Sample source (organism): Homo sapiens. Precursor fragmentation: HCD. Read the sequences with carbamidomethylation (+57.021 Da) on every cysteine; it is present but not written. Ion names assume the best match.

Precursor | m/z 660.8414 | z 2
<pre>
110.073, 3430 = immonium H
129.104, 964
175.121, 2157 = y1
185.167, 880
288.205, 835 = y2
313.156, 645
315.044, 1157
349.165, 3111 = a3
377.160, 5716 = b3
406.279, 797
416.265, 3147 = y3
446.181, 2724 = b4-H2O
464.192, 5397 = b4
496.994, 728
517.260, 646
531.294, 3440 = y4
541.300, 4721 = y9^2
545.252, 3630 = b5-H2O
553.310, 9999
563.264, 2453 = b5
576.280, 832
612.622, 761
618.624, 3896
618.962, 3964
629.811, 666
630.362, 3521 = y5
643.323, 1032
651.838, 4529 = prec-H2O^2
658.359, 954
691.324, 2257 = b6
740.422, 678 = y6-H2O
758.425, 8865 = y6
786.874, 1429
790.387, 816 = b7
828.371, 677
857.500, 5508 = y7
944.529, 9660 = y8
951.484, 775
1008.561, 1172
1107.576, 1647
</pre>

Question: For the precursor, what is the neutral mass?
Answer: 1319.668 Da, where the mass equals 2 times (m/z − 1.00728).

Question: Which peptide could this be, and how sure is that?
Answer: (pyro)-QQHSVQVDQLR
Certainty: confident, 99%

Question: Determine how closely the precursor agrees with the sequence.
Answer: Error +7.6 ppm vs. calculated m/z 660.8364.